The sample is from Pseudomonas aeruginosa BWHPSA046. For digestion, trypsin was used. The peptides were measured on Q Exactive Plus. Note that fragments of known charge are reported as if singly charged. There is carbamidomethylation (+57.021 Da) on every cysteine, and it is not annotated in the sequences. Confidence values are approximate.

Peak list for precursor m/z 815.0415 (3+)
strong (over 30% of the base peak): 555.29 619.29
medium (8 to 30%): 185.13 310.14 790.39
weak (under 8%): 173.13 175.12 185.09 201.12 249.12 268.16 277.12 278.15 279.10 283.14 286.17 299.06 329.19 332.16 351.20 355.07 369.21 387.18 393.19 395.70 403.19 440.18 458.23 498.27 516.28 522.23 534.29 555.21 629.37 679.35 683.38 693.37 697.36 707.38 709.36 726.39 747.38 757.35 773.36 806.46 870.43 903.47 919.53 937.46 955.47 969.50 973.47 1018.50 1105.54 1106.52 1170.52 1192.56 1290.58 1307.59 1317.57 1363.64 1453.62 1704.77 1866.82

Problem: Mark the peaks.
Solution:
175.12  y1 +R
393.19  y3 +AM(+15.99)
522.23  y4 +E
619.29  y5 +P
310.14  y5++
790.39  y6 +K(+43.01)
395.70  y6++
903.47  y7 +L
1018.50  y8 +D
1105.54  y9 +S
1192.56  y10 +S
1307.59  y11 +D
185.13  b2 +AI
286.17  b3 +T
534.29  b5 +TF
697.36  b6 +Y
973.47  b8 +FE
329.19  y3-CH4SO
458.23  y4-CH4SO
555.29  y5-CH4SO
278.15  y5-CH4SO++
726.39  y6-CH4SO
773.36  y6-NH3
387.18  y6-NH3++
1453.62  y12-NH3
268.16  b3-H2O
369.21  b4-H2O
516.28  b5-H2O
679.35  b6-H2O
249.12  internal TF
277.12  internal FE
279.10  internal YD
440.18  internal YFE
555.21  internal FEYD

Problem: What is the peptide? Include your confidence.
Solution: AITTFYFEYDSSDLK(+43.01)PEAM(+15.99)R
Estimated probability: 90%

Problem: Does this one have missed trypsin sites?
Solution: Zero missed sites.